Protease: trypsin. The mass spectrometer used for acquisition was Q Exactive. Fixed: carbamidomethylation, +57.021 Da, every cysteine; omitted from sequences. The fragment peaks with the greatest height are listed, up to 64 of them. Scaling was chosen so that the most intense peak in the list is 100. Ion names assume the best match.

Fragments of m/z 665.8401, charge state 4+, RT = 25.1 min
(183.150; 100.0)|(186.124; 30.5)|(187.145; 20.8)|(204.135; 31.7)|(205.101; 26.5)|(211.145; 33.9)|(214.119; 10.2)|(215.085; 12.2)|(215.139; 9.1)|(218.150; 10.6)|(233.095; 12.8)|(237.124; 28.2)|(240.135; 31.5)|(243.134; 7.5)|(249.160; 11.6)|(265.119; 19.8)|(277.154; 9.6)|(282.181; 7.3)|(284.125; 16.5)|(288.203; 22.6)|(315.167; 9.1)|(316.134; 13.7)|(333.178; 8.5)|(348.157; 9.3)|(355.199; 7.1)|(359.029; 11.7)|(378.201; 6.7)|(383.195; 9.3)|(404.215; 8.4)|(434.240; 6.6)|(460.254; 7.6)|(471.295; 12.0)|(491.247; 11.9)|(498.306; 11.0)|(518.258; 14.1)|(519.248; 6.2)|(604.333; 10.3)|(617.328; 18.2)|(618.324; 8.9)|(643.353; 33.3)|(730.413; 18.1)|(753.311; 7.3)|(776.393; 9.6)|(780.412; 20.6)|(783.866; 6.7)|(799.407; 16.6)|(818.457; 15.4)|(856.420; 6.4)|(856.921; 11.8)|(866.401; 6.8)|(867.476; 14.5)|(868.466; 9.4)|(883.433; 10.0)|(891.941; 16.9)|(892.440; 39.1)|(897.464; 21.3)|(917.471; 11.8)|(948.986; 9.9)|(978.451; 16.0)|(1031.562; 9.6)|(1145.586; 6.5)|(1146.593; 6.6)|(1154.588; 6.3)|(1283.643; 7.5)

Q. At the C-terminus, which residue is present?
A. K, lysine.

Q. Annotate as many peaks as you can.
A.
| m/z | ion |
|---|---|
| 204.135 | y(2) +GK |
| 333.178 | y(3) +E |
| 404.215 | y(4) +A |
| 518.258 | y(5) +N |
| 617.328 | y(6) +V |
| 730.413 | y(7) +L |
| 867.476 | y(8) +H |
| 434.240 | y(8)++ |
| 1154.588 | y(10) +TW |
| 1283.643 | y(11) +E |
| 897.464 | y(16)++ |
| 233.095 | b(2) +MT |
| 186.124 | y(2)-H2O |
| 315.167 | y(3)-H2O |
| 215.085 | b(2)-H2O |
| 316.134 | b(3)-H2O |
| 205.101 | a(2) |
| 284.125 | internal PAD |
| 355.199 | internal EKP |
| 378.201 | internal TYL |
| 383.195 | internal PADV |

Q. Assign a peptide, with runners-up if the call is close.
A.
1. MTTYLEKPADVKETWHLVNAEGK: 99%

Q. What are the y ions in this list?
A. y2, y3, y4, y5, y6, y7, y8, y10, y11 and y16.